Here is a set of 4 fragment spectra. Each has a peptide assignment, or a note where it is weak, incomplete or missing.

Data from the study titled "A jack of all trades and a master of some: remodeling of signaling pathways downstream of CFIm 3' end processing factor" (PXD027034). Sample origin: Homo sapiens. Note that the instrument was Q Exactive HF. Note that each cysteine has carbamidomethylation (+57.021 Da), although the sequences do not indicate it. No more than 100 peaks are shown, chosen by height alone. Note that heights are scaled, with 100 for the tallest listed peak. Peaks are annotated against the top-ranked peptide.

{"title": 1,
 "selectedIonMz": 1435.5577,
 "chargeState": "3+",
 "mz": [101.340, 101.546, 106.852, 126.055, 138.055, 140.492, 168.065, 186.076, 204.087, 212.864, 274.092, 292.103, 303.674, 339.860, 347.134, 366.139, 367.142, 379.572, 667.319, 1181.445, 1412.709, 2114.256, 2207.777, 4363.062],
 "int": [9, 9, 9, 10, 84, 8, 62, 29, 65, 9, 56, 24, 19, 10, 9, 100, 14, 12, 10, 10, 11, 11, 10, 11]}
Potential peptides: unidentified
Measured neutral mass: 4303.651 Da

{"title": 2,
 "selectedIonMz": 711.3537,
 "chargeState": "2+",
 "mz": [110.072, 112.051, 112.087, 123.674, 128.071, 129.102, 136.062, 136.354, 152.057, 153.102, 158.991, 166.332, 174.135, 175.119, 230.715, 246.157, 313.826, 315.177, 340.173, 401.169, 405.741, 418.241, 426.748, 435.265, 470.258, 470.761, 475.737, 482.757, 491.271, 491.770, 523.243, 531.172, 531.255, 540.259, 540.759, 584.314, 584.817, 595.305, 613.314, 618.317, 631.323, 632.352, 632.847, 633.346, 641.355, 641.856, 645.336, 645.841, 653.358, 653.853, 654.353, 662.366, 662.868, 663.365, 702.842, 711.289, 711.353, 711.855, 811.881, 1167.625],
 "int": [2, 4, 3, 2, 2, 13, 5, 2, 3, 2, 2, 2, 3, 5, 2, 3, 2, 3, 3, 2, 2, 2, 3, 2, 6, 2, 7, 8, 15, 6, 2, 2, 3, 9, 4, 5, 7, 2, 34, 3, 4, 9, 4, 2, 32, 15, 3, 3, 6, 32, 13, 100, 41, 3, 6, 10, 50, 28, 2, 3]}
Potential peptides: unidentified
Measured neutral mass: 1420.693 Da

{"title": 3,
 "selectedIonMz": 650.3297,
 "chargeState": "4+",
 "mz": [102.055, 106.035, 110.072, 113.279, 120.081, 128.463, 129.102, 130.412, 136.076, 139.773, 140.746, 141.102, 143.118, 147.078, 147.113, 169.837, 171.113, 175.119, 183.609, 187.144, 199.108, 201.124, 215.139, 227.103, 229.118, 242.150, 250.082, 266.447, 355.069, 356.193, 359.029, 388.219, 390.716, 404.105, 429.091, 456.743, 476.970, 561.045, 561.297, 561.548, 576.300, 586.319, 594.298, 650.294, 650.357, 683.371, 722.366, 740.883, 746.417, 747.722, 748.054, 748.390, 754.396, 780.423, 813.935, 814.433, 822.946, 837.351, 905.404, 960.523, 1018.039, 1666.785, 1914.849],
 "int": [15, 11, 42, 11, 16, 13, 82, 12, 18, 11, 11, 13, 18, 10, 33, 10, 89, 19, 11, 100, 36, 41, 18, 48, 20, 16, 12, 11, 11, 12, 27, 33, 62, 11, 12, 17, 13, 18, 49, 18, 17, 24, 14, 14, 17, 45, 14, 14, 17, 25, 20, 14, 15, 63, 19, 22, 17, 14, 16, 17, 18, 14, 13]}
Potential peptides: no reliable match
Measured neutral mass: 2597.290 Da

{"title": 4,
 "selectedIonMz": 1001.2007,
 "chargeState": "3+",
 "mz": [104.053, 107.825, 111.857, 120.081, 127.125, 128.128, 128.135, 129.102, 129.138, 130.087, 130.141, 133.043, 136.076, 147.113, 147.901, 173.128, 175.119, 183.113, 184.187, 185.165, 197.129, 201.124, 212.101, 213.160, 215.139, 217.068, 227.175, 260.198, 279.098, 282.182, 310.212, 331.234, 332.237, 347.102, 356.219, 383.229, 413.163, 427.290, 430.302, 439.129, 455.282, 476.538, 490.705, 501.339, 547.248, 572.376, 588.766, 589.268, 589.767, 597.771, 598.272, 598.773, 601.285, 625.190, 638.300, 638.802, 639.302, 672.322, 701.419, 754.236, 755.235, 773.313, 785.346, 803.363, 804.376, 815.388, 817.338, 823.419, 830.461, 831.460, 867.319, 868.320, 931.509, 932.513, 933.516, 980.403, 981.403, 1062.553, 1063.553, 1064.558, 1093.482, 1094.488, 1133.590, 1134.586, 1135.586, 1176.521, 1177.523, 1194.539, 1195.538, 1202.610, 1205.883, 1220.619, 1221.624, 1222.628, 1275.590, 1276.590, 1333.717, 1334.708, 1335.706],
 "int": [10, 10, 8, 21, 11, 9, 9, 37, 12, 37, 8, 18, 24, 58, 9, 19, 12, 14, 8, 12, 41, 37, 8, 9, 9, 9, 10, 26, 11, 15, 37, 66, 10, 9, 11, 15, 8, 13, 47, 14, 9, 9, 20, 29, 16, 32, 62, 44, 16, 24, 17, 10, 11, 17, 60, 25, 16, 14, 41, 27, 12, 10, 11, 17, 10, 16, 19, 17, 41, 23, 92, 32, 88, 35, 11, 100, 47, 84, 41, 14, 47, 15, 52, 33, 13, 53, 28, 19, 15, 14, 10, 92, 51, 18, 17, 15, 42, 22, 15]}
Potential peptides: unassigned
Measured neutral mass: 3000.580 Da